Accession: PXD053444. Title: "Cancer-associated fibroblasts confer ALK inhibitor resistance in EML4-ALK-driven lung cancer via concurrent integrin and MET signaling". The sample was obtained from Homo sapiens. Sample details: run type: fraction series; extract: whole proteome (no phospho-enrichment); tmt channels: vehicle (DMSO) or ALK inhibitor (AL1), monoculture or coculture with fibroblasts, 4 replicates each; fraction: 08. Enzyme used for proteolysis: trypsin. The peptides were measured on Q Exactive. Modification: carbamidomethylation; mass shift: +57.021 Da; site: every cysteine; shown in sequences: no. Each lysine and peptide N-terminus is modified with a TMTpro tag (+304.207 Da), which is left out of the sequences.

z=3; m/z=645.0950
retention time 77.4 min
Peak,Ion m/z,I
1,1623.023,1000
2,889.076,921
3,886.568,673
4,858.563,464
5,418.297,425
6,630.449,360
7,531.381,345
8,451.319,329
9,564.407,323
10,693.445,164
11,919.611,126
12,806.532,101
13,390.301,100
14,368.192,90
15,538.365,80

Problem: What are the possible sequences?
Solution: LIVLDRLIELK (0.99)

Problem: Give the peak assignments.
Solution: 390.301 -> a1 | 418.297 -> b1 | 451.319 -> y1 | 531.381 -> b2 | 538.365 -> y6^2 | 564.407 -> y2 | 630.449 -> b3 | 693.445 -> y3 | 806.532 -> y4 | 858.563 -> b5 | 919.611 -> y5